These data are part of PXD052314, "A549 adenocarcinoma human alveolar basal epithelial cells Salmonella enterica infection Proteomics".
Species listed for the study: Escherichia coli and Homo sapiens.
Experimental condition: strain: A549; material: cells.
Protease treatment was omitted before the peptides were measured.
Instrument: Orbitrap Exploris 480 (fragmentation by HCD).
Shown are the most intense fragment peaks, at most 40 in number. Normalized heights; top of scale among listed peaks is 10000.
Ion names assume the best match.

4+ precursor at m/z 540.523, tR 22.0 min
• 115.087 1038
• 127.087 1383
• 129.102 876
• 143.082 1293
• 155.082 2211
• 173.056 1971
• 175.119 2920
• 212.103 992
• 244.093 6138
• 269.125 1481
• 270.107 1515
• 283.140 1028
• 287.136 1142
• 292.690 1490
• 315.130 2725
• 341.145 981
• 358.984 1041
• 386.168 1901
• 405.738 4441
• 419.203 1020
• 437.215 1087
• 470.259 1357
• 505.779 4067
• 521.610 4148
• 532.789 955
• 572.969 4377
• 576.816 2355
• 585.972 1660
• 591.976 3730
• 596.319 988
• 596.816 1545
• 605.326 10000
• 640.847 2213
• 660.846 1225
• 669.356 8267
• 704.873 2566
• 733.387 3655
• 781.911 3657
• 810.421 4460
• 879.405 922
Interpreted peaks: 175.119 y1 | 292.690 y4(2+) | 405.738 y6(2+) | 470.259 y7(2+) | 505.779 y8(2+) | 576.816 y10(2+) | 605.326 y11(2+) | 640.847 y12(2+) | 669.356 y13(2+) | 704.873 y14(2+) | 733.387 y15(2+) | 781.911 y16(2+) | 521.610 y16(3+) | 810.421 y17(2+) | 572.969 y18(3+) | 591.976 y19(3+) | 173.056 b2 | 244.093 b3 | 315.130 b4 | 386.168 b5 | 532.789 y9-NH3(2+) | 596.319 y11-H2O(2+) | 596.816 y11-NH3(2+) | 660.846 y13-NH3(2+) | 287.136 a4 | 115.087 int(AA-CO) | 127.087 int(GP-CO) | 143.082 int(AA) | 155.082 int(GP) | 212.103 int(GPG) | 283.140 int(AGPG) | 437.215 int(PGPGAG)
Sequences that fit:
#1 GDAAAGPGPGAGAGAAAEPEPRRR (prob. 99%)
Modifications: none
Formula: C88H143N33O31
Calculated mass: 2158.0628 Da
Intensity explained: 91%
Bond coverage: 18 of 23
Species: Homo sapiens
Precursor neutral mass: 2158.063 Da
Order not fixed by the main ion series: G1-D2, P19-E20, P21-R23